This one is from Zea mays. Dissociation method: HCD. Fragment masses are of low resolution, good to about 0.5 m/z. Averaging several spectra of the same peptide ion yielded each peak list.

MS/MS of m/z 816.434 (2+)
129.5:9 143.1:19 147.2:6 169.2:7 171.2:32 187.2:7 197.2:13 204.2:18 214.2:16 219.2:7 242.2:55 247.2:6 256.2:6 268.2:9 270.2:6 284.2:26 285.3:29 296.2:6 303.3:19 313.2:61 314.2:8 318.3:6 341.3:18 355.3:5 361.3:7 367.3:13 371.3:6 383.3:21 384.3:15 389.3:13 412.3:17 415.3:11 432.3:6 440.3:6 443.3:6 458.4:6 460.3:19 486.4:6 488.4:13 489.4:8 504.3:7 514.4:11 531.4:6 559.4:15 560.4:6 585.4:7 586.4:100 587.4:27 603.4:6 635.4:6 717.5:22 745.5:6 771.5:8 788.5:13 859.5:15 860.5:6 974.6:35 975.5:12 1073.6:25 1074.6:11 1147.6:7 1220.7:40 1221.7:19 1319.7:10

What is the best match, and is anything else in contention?
VAAAVFVDAAMPWVGK, probability 99%

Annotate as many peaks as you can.
- 586.4: y5
- 313.2: b4
- 242.2: b3
- 1220.7: y11
- 974.6: y9
- 171.2: b2
- 285.3: a4 or y3-H2O
- 587.4: y5 isotope
- 1073.6: y10
- 717.5: y6
- 143.1: a2
- 1221.7: y11 isotope
- 303.3: y3
- 204.2: y2
- 412.3: b5
- 214.2: a3
- 859.5: y8
- 559.4: b6
- 788.5: y7
- 975.5: y9 isotope
- 1074.6: y10 isotope
- 1319.7: y12
- 489.4: y4
- 771.5: y7-NH3
- 187.2: y2-NH3
- 296.2: b4-NH3
- 560.4: b6 isotope
- 745.5: a8
- 147.2: y1
- 531.4: a6
- 860.5: y8 isotope

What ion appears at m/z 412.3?
For m/z 412.3, the assignment is b5: the first 5 residues (VAAAV), charge 1+.